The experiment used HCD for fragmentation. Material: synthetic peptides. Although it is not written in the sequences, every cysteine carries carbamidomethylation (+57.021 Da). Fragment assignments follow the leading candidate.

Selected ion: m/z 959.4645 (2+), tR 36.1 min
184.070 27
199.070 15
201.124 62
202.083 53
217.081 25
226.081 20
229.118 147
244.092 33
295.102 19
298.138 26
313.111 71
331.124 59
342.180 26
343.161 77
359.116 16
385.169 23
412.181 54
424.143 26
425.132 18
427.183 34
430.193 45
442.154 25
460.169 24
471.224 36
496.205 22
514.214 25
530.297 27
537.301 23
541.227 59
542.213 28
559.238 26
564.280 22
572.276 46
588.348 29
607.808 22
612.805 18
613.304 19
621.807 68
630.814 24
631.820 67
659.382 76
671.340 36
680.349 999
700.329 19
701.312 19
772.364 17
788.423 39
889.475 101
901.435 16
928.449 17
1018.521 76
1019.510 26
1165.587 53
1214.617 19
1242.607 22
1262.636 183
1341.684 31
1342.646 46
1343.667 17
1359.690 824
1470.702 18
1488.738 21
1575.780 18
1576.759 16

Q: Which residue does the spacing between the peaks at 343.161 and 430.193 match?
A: With a residue mass of 87.032, serine (S) matches the gap of 87.032.

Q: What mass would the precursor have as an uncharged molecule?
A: The calculation (m/z − 1.00728) × 2 returns 1916.914 Da.

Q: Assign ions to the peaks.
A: y5 (588.348), y6 +A (659.382), y7 +E (788.423), y8 +T (889.475), y9 +E (1018.521), y10 +F (1165.587), y11 +P (1262.636), y11++ (631.820), y12 +P (1359.690), y12++ (680.349), y13 +E (1488.738), y14 +S (1575.780), b2 +VE (229.118), b3 +N (343.161), b4 +S (430.193), b5 +E (559.238), y12-H2O (1341.684), y12-H2O++ (671.340), b4-H2O (412.181), b5-H2O (541.227), b5-NH3 (542.213), a2 (201.124), internal NS-H2O (184.070), internal SE-H2O (199.070), internal NS (202.083), internal SE (217.081), internal EN-H2O (226.081), internal EN (244.092), internal ENS (331.124), internal PPF (342.180), internal ENSE (460.169), internal EPPF (471.224), internal PPFET (572.276), internal PPFETE (701.312)

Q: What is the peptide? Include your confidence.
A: VENSEPPFETEARQSVV
Reliability: firm